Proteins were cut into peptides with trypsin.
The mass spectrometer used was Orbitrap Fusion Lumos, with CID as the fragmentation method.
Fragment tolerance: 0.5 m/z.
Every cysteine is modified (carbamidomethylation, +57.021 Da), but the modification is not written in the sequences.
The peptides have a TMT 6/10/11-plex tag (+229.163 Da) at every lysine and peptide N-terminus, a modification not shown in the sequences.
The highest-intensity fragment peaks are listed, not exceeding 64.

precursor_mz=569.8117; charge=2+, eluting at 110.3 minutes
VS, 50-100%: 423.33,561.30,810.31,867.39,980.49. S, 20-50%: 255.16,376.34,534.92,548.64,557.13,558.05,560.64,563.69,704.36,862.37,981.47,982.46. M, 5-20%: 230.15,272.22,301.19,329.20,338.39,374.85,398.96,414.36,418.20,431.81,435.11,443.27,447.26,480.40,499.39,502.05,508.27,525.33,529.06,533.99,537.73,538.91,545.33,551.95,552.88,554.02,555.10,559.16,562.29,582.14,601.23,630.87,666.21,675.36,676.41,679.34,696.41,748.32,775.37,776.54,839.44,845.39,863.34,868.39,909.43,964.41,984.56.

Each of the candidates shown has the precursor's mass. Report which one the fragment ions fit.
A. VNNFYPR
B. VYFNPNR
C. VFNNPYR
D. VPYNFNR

Candidate A, VNNFYPR. Matched b and y fragment ions: 11 for A, 3 for B, 6 for C and 3 for D.

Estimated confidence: confident, 99%
Interpreted peaks:
272.22: y2+
301.19: a1+
329.20: b1+
418.20: y3-NH3+
435.11: y3+
443.27: b2+
557.13: b3+
560.64: prec-H2O++
582.14: y4+
696.41: y5+
704.36: b4+
810.31: y6+
839.44: a5+
867.39: b5+
868.39: b5+ M+1
964.41: b6+